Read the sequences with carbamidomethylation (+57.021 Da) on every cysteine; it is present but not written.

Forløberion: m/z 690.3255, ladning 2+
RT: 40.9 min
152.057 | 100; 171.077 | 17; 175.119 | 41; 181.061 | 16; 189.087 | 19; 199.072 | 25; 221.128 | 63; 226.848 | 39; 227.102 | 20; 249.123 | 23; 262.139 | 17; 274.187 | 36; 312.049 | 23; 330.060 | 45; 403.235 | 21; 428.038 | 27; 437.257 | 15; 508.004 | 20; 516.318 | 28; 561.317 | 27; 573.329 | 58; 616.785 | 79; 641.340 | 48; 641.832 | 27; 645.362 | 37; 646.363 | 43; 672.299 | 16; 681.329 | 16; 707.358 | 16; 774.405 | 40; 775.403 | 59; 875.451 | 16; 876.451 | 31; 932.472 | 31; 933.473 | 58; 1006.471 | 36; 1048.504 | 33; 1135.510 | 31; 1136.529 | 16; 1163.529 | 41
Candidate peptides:
1) FPEGTSEEQIDK 90%
Modifications: none | Calculated monoisotopic mass: 1378.6252 Da | Backbone bonds with an ion: 4 of 11 | Species: Escherichia coli | Residues whose order the peaks leave open: G4-I10, D11-K12
Peak annotations: [(262.139, "y2"), (1006.471, "y9"), (1135.510, "y10"), (616.785, "y11++")]

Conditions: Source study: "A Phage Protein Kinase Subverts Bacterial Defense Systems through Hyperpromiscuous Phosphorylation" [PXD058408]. Taxon: Escherichia coli. Conditions of this sample: material: cells. Digestion of the proteins employed trypsin. The technique used to fragment the peptides was HCD.